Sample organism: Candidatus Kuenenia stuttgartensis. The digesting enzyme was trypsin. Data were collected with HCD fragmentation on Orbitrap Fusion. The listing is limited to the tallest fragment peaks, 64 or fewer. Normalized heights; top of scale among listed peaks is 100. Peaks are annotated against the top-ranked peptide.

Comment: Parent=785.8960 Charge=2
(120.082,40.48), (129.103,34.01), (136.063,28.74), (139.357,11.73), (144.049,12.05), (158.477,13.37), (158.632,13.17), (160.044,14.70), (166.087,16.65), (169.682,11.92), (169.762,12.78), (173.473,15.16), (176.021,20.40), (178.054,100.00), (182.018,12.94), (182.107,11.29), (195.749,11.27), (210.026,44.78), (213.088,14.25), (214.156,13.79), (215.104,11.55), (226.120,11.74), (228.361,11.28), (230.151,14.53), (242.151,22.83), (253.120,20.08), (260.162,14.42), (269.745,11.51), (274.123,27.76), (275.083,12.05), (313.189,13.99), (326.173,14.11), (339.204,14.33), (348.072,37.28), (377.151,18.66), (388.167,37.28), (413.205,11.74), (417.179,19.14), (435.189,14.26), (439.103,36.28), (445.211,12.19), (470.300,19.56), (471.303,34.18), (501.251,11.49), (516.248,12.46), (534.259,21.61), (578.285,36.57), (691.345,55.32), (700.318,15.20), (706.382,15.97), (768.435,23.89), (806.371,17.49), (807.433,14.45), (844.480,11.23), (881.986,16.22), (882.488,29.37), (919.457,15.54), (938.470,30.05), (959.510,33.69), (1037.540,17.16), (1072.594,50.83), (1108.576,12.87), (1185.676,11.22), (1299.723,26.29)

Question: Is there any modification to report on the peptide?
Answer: No, there is none to report.

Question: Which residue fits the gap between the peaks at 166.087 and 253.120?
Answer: A difference of 87.033 is observed; it matches serine (S), residue mass 87.032.

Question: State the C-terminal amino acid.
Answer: Phenylalanine, written F.

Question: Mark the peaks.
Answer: 120.082: imm(F) | 166.087: y1+ | 215.104: b2+ | 253.120: y2+ | 445.211: b4-H2O+ | 516.248: b5-H2O+ | 534.259: b5+ | 578.285: y5+ | 706.382: y6+ | 807.433: y7+ | 938.470: y8+ | 1037.540: y9+ | 1108.576: y10+

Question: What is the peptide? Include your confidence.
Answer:
1) VDFTAVMTKPDISF	very strong